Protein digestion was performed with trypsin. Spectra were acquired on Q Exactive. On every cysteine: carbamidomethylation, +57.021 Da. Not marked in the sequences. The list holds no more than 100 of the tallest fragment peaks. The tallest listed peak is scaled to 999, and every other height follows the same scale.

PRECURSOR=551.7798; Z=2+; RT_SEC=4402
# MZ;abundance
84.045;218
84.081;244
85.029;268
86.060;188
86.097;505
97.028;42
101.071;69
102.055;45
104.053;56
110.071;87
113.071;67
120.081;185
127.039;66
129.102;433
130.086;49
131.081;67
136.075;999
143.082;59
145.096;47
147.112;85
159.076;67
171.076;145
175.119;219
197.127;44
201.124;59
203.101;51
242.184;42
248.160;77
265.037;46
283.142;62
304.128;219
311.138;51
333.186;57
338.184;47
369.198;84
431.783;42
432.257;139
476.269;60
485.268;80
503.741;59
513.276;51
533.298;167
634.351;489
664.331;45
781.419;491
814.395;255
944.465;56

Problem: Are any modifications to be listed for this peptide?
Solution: Negative.

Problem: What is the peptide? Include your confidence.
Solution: GTYFTTVTGR
Confidence in the match: high

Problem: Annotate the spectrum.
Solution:
* 136.075 = imm Y
* 781.419 = y7
* 634.351 = y6
* 304.128 = b3-18
* 175.119 = y1
* 120.081 = imm F
* 533.298 = y5
* 432.257 = y4
* 159.076 = b2
* 131.081 = a2
* 283.142 = int. YF-28
* 201.124 = int. TV
* 333.186 = y3
* 944.465 = y8
* 311.138 = int. YF
* 203.101 = int. TT

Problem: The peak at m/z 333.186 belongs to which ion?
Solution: m/z 333.186 is assigned as y3, that is, the last 3 residues (TGR), charge 1+.

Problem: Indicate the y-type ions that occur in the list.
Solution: y1, y3, y4, y5, y6, y7 and y8.

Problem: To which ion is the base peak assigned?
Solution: The ion imm Y gives the peak at m/z 136.075; it corresponds to the immonium ion of tyrosine.